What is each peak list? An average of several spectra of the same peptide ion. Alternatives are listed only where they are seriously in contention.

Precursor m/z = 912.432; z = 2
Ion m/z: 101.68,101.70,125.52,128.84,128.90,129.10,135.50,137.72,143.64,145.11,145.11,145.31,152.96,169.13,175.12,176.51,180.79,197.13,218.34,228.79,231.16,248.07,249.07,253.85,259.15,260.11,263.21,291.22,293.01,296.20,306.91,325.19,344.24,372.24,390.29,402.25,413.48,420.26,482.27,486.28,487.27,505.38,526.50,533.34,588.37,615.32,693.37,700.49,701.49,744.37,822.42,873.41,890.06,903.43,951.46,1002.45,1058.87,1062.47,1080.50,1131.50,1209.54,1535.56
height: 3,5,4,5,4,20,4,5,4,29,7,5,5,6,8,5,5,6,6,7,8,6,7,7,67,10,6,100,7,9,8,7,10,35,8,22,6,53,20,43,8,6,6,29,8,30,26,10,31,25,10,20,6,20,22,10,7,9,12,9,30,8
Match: [iTRAQ4plex]-NLNEEEEEC[Carbamidomethyl]LEK[iTRAQ4plex]
Conf.: 0.99
Mods: an iTRAQ 4-plex tag on the N-terminus, carbamidomethylation on C9 and an iTRAQ 4-plex tag on K12 | Formula: C69[13C]6H122N18[15N]2O30S | Theoretical neutral mass: 1822.8498 Da | Intensity explained: 66% | Backbone bonds with an ion: 11 of 11
Interpreted peaks:
291.22 → y_1+
259.15 → b_1+
420.26 → y_2+
486.28 → b_3+
372.24 → b_2+
615.32 → b_4+
1209.54 → y_8+
145.11 → intact tag
533.34 → y_3+
693.37 → y_4+
744.37 → b_5+
402.25 → y_2-H2O+
951.46 → y_6+
903.43 → precursor-H2O++
873.41 → b_6+
1080.50 → y_7+
344.24 → a_2+
822.42 → y_5+
1002.45 → b_7+
1131.50 → b_8+
231.16 → a_1+

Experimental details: The sample originates from Plasmodium falciparum. Fragmentation type: HCD.